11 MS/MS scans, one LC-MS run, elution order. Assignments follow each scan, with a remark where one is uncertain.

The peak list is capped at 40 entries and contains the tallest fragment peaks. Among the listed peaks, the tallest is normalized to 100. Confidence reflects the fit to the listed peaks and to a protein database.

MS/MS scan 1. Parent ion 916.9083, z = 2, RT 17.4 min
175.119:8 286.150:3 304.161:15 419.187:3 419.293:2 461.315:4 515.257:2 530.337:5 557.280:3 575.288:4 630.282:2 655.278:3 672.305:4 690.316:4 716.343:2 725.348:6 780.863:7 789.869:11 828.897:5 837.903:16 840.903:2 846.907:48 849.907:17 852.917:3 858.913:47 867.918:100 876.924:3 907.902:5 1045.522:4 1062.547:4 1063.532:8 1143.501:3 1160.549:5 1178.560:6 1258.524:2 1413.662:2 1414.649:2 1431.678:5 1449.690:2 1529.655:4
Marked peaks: 175.119 [y1+], 304.161 [y2+], 419.187 [y3+], 575.288 [y4+], 690.316 [y5+], 461.315 [b1+], 1143.501 [b7+], 1258.524 [b8+], 1529.655 [b10+], 286.150 [y2-H2O+], 557.280 [y4-H2O+], 672.305 [y5-H2O+], 530.337 [b2-H3PO4+], 1045.522 [b7-H3PO4+], 1160.549 [b8-H3PO4+], 1431.678 [b10-H3PO4+], 716.343 [b10-H3PO4++], 780.863 [b11-H3PO4++], 867.918 [precursor-H3PO4++], 907.902 [precursor-H2O++]
Rank 1: [TMTpro]-RS[Phospho]PSSEDDRDER, 75% / [TMTpro]-RSPSS[Phospho]EDDRDER, 10% / [TMTpro]-RSPS[Phospho]SEDDRDER, 10%
Protein match: Katanin p80 WD40 repeat-containing subunit B1 (KATNB1, Q9BVA0) | Residues: 359-370

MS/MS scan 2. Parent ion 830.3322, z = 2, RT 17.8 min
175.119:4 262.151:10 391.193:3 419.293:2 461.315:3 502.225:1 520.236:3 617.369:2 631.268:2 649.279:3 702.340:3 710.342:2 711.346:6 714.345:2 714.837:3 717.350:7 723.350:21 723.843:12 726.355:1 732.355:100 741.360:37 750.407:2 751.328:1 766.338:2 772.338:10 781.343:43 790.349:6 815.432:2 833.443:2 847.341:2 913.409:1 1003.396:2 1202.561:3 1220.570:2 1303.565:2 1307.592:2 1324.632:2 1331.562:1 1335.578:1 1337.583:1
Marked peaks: 175.119 [y1+], 262.151 [y2+], 391.193 [y3+], 520.236 [y4+], 649.279 [y5+], 461.315 [b1+], 502.225 [y4-H2O+], 631.268 [y5-H2O+], 847.341 [y7-H3PO4+], 617.369 [b3-H3PO4+], 913.409 [b5-H3PO4+], 781.343 [precursor-H3PO4++]
Rank 1: [TMTpro]-RSS[Phospho]DT[Phospho]EEESR, 60% / [TMTpro]-RS[Phospho]SDT[Phospho]EEESR, 35%
Protein match: Serine/Arginine-related protein 53 (RSRC1, Q96IZ7) | Residues: 4-13

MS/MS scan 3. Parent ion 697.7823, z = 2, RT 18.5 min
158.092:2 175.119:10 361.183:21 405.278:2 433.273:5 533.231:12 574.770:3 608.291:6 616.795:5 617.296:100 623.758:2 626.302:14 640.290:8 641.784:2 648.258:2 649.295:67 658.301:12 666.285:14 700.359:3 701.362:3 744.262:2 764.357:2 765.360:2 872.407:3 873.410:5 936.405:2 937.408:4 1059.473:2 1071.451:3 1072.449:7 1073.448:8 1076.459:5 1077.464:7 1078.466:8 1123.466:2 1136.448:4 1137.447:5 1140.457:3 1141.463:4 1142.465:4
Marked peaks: 175.119 [y1+], 361.183 [y3+], 533.231 [y5+], 648.258 [y6+], 433.273 [b1+], 158.092 [y1-NH3+], 764.357 [b4-H3PO4+], 936.405 [b6-H3PO4+], 405.278 [a1+]
Rank 1: [TMTpro]-QM[Oxidation]S[Phospho]DGDGER, 99%
Modified residues: a TMTpro tag on the N-terminus, oxidation on M2 and phosphorylation on S3 | Theoretical neutral mass: 1393.5506 Da | Error: -0.4 ppm | Matched intensity: 15% | Protein match: Junctional cadherin 5-associated protein (JCAD, Q9P266) | Residues: 198-206

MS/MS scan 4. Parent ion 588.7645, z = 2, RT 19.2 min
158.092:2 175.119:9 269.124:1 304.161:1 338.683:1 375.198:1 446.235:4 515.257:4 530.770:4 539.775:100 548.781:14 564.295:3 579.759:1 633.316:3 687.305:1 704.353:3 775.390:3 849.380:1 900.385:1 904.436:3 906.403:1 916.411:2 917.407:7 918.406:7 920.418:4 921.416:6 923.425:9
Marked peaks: 175.119 [y1+], 304.161 [y2+], 375.198 [y3+], 446.235 [y4+], 564.295 [b3+], 158.092 [y1-NH3+], 515.257 [y5-H3PO4+], 687.305 [y7-H3PO4+], 633.316 [b4-H3PO4+], 704.353 [b5-H3PO4+], 775.390 [b6-H3PO4+], 904.436 [b7-H3PO4+], 539.775 [precursor-H3PO4++], 579.759 [precursor-H2O++]
Rank 1: [TMTpro]-SGDS[Phospho]AAER, 99%
Modified residues: a TMTpro tag on the N-terminus and phosphorylation on S4 | Theoretical neutral mass: 1175.5144 Da | Error: +0.0 ppm | Matched intensity: 70% | Protein match: Regulator of nonsense transcripts 3B (UPF3B, Q9BZI7) | Residues: 461-468

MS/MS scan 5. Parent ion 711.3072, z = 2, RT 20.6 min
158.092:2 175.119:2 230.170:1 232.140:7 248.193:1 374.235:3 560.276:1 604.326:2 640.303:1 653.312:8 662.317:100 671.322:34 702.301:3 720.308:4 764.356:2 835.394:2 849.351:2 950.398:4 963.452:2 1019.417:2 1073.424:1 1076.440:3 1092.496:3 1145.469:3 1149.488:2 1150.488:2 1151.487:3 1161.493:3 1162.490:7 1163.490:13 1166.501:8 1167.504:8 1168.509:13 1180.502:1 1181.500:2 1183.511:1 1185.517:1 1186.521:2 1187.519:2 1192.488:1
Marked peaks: 175.119 [y1+], 232.140 [y2+], 560.276 [y5+], 720.308 [y6+], 849.351 [y7+], 950.398 [y8+], 702.301 [b3+], 158.092 [y1-NH3+], 604.326 [b3-H3PO4+], 764.356 [b4-H3PO4+], 835.394 [b5-H3PO4+], 963.452 [b6-H3PO4+], 1092.496 [b7-H3PO4+], 662.317 [precursor-H3PO4++]
Rank 1: [TMTpro]-S[Phospho]TEC[Carbamidomethyl]AQEGR, 99%
Modified residues: a TMTpro tag on the N-terminus, phosphorylation on S1 and carbamidomethylation on C4 | Theoretical neutral mass: 1420.5978 Da | Error: +1.4 ppm | Matched intensity: 51% | Protein match: Germinal-center associated nuclear protein (MCM3AP, O60318) | Residues: 1836-1844

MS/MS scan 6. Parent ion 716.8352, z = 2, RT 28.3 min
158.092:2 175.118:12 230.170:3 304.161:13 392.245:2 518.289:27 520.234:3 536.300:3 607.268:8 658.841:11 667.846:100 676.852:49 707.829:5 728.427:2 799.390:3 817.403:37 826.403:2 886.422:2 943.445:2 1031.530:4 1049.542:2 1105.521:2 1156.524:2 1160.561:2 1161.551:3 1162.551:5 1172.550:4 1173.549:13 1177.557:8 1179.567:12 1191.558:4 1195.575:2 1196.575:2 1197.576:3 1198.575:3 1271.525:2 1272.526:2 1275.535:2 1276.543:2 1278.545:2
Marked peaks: 175.118 [y1+], 304.161 [y2+], 520.234 [y4+], 607.268 [y5+], 817.403 [y7+], 392.245 [b1+], 826.403 [b5+], 158.092 [y1-NH3+], 799.390 [y7-H2O+], 886.422 [y8-H3PO4+], 943.445 [y9-H3PO4+], 518.289 [b3-H3PO4+], 728.427 [b5-H3PO4+], 1031.530 [b8-H3PO4+], 667.846 [precursor-H3PO4++], 707.829 [precursor-H2O++]
Rank 1: [TMTpro]-SGS[Phospho]PISSEER, 99%
Modified residues: a TMTpro tag on the N-terminus and phosphorylation on S3 | Theoretical neutral mass: 1431.6567 Da | Error: -0.6 ppm | Matched intensity: 61% | Protein match: DNA-directed RNA polymerase II subunit GRINL1A (POLR2M, P0CAP2) | Residues: 268-277

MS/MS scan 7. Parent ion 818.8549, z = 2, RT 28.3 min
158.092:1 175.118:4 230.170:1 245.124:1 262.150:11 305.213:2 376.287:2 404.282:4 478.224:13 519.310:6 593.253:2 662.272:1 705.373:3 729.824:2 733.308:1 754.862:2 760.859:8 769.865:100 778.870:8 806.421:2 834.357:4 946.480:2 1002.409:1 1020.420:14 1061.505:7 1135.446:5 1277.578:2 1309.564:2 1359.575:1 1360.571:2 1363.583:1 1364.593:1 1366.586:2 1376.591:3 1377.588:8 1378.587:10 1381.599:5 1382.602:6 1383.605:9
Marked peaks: 175.118 [y1+], 262.150 [y2+], 478.224 [y4+], 593.253 [y5+], 404.282 [b1+], 519.310 [b2+], 705.373 [b4+], 806.421 [b5+], 158.092 [y1-NH3+], 245.124 [y2-NH3+], 662.272 [y6-H3PO4+], 733.308 [y7-H3PO4+], 834.357 [y8-H3PO4+], 1020.420 [y10-H3PO4+], 1135.446 [y11-H3PO4+], 946.480 [b7-H3PO4+], 1061.505 [b8-H3PO4+], 1277.578 [b10-H3PO4+], 376.287 [a1+], 769.865 [precursor-H3PO4++], 305.213 [whole tag]
Rank 1: [TMTpro]-VDGETAS[Phospho]DSESR, 99%
Modified residues: a TMTpro tag on the N-terminus and phosphorylation on S7 | Theoretical neutral mass: 1635.6950 Da | Error: +0.2 ppm | Matched intensity: 72% | Protein match: Phosphatidate cytidylyltransferase 2 (CDS2, O95674) | Residues: 27-38

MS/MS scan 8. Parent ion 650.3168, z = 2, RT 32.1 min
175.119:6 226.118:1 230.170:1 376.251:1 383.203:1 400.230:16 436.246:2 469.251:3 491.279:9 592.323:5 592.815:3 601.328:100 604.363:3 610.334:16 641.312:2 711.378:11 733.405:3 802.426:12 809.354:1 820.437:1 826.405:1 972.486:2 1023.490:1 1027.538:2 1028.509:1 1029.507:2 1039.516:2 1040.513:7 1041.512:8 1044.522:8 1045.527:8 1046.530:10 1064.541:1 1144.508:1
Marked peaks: 175.119 [y1+], 400.230 [y3+], 809.354 [y6+], 376.251 [b1+], 491.279 [b2+], 604.363 [b3+], 733.405 [b4+], 383.203 [y3-NH3+], 469.251 [y4-H3PO4+], 711.378 [y6-H3PO4+], 826.405 [y7-H3PO4+], 802.426 [b5-H3PO4+], 1027.538 [b7-H3PO4+], 601.328 [precursor-H3PO4++], 641.312 [precursor-H2O++], 226.118 [int PQ]
Rank 1: [TMTpro]-ADLES[Phospho]PQR, 99%
Modified residues: a TMTpro tag on the N-terminus and phosphorylation on S5 | Theoretical neutral mass: 1298.6192 Da | Error: -0.1 ppm | Matched intensity: 69% | Protein match: Krueppel-like factor 13 (KLF13, Q9Y2Y9) | Residues: 158-165

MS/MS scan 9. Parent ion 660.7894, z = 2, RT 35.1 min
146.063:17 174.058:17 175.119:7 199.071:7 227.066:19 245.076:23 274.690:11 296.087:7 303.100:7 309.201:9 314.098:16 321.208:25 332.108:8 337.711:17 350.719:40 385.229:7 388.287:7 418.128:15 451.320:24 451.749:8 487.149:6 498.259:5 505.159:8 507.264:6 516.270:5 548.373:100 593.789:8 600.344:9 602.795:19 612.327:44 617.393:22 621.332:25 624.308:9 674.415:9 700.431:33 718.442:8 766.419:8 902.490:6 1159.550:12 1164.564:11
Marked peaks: 451.320 [y1+], 548.373 [y2+], 174.058 [b1+], 303.100 [b2+], 418.128 [b3+], 505.159 [b4+], 617.393 [y3-H3PO4+], 718.442 [y4-H3PO4+], 487.149 [b4-H2O+], 146.063 [a1+], 314.098 [int EDS-H2O], 332.108 [int EDS]
Rank 1: [Acetyl]-MEDSTS[Phospho]PK[TMTpro], 98%
Modified residues: acetylation on the N-terminus, phosphorylation on S6 and a TMTpro tag on K8 | Theoretical neutral mass: 1319.5641 Da | Error: +0.1 ppm | Matched intensity: 39% | Protein match: Radial spoke head protein 4 homolog A (RSPH4A, Q5TD94) | Residues: 1-8

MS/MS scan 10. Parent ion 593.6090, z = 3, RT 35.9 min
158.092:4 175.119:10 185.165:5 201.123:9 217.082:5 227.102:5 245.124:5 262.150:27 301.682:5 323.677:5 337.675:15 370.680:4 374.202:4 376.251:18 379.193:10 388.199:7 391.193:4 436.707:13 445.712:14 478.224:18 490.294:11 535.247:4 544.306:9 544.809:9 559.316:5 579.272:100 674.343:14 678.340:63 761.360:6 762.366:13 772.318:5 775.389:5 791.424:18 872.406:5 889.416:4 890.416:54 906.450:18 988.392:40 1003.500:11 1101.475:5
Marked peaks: 175.119 [y1+], 262.150 [y2+], 391.193 [y3+], 478.224 [y4+], 579.272 [y5+], 678.340 [y6+], 791.424 [y7+], 906.450 [y8+], 376.251 [b1+], 490.294 [b2+], 772.318 [b4+], 988.392 [b6+], 1101.475 [b7+], 158.092 [y1-NH3+], 245.124 [y2-NH3+], 889.416 [y8-NH3+], 559.316 [b3-H3PO4+], 674.343 [b4-H3PO4+], 775.389 [b5-H3PO4+], 890.416 [b6-H3PO4+], 1003.500 [b7-H3PO4+], 201.123 [int VT], 217.082 [int DT]
Rank 1: [TMTpro]-ANS[Phospho]DTDLVTSESR, 99%
Modified residues: a TMTpro tag on the N-terminus and phosphorylation on S3 | Theoretical neutral mass: 1777.8056 Da | Error: -0.2 ppm | Matched intensity: 78% | Protein match: E3 ubiquitin-protein ligase HECW2 (HECW2, Q9P2P5) | Residues: 46-58

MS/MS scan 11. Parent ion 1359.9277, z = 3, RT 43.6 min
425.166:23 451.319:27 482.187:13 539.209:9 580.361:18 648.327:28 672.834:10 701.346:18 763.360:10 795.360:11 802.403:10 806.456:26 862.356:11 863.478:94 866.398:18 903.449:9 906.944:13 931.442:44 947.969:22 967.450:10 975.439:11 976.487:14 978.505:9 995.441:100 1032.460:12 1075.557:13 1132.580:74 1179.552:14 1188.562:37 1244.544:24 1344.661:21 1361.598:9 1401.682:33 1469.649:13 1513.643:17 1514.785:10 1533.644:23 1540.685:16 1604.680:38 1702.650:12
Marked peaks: 451.319 [y1+], 580.361 [y2+], 806.456 [y4+], 863.478 [y5+], 978.505 [y6+], 1075.557 [y7+], 1132.580 [y8+], 1344.661 [y10+], 672.834 [y10++], 1401.682 [y11+], 701.346 [y11++], 947.969 [y16++], 976.487 [y17++], 1188.562 [y21++], 648.327 [b5+], 795.360 [b6+], 866.398 [b7+], 995.441 [b8+], 1702.650 [b15+], 1179.552 [y21-H2O++], 802.403 [b7-CH4SO+], 931.442 [b8-CH4SO+], 1361.598 [b12-H3PO4+], 1533.644 [b14-H3PO4+], 1604.680 [b15-H3PO4+], 967.450 [a8+], 425.166 [int PPDD], 482.187 [int PPDDG], 539.209 [int PDGPDG]
Rank 1: [TMTpro]-GGGGDM[Oxidation]AEPS[Phospho]EAGDAPPDDGPPGELGPDGPDGPEEK[TMTpro], 99%
Modified residues: a TMTpro tag on the N-terminus, oxidation on M6, phosphorylation on S10 and a TMTpro tag on K36 | Theoretical neutral mass: 4076.7604 Da | Error: +0.2 ppm | Matched intensity: 84% | Protein match: U1 small nuclear ribonucleoprotein 70 kDa (SNRNP70, P08621) | Residues: 311-346

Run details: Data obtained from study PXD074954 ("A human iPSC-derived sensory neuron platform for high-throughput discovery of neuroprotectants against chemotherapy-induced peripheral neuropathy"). The sample under study is from Homo sapiens. The sample: run type: fraction series; extract: Fe-NTA phosphopeptide enrichment; fraction: 17. Proteins were digested with trypsin. Instrument = Orbitrap Ascend; fragmentation = HCD.